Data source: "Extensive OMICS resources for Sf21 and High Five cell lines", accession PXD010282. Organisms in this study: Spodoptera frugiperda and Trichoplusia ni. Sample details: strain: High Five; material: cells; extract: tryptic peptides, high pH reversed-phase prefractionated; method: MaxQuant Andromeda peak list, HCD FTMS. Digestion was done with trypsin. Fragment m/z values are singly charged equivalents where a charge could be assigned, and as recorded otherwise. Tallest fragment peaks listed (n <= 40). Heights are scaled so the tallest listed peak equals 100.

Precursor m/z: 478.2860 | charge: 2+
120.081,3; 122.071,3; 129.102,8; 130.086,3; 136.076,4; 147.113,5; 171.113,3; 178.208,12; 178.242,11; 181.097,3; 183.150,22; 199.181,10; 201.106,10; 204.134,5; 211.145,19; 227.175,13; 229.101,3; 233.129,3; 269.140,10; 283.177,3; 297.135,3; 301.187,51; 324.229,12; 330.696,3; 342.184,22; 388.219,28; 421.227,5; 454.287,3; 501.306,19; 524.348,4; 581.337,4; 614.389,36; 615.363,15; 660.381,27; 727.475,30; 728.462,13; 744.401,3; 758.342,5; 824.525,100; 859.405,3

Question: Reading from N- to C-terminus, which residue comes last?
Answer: That is lysine (K).

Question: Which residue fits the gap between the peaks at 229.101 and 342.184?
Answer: It works out to 113.083, which fits leucine or isoleucine (L/I) (residue mass 113.084).

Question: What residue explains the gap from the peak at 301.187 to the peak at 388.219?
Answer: The residue mass of serine (S) is 87.032, which matches the gap of 87.032.

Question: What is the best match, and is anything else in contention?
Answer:
- MPLLLSPGK - high

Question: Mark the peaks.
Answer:
ion	m/z
y1	147.113
y2	204.134
y3	301.187
y4	388.219
y5	501.306
y6	614.389
y7	727.475
y8	824.525
b2	229.101
b3	342.184
y1-H2O	129.102
y1-NH3	130.086
y3-H2O	283.177
a2	201.106
PL-CO internal	183.150
LL-CO internal	199.181
PL internal	211.145
LL internal	227.175
PLL internal	324.229
PLLLS internal	524.348

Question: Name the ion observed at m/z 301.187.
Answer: The signal at m/z 301.187 is annotated y3: the last 3 residues (PGK), charge 1+.